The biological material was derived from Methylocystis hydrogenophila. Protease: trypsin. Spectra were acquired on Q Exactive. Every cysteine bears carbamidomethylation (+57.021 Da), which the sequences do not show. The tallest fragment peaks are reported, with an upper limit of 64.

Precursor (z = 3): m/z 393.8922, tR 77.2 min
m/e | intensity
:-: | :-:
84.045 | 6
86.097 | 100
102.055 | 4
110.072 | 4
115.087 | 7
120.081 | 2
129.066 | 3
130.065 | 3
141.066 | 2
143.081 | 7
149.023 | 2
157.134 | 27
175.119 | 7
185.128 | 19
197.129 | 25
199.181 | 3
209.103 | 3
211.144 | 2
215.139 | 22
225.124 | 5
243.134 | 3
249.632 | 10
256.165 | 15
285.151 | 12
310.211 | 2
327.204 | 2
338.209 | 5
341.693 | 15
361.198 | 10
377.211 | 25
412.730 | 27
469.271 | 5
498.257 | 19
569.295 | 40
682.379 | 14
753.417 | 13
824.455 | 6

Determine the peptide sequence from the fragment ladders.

The precursor has m/z 393.8922 and charge 3+, which gives a neutral mass of 1178.655 Da.

From a start of water plus a proton (19.018), the y ions read from the C-terminal end:
y1 175.119: +156.101 = R
y2 361.198: +186.079 = W
y3 498.257: +137.059 = H
y4 569.295: +71.038 = A
y5 682.379: +113.084 = L/I
y6 753.417: +71.038 = A
y7 824.455: +71.038 = A
Subtract the last y ion from the whole peptide (MH+): 355.21 = a stretch that the mass alone does not identify

These singly charged ions give only part of the sequence: [gap 355.21]AALAHWR. L is written for L/I.

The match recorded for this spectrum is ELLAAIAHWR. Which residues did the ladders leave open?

ELL weighs 355.211, for the gap of 355.21.
Calculated mass 1178.656 Da; observed 1178.655 Da.

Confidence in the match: almost certain
Explained peaks: 84.05: E-H2O immonium, 86.10: L/I immonium, 102.06: a1, 110.07: H immonium, 115.09: int(AA-CO), 143.08: int(AA), 157.13: int(LA-CO), 175.12: y1, 185.13: int(LA), 209.10: int(AH), 215.14: a2, 225.12: b2-H2O, 243.13: b2, 249.63: y3 2+, 256.17: int(LAA), 285.15: y4 2+, 327.20: int(AAIA), 338.21: b3-H2O, 341.69: y5 2+, 361.20: y2, 377.21: y6 2+, 412.73: y7 2+, 469.27: y8 2+, 498.26: y3, 569.30: y4, 682.38: y5, 753.42: y6, 824.46: y7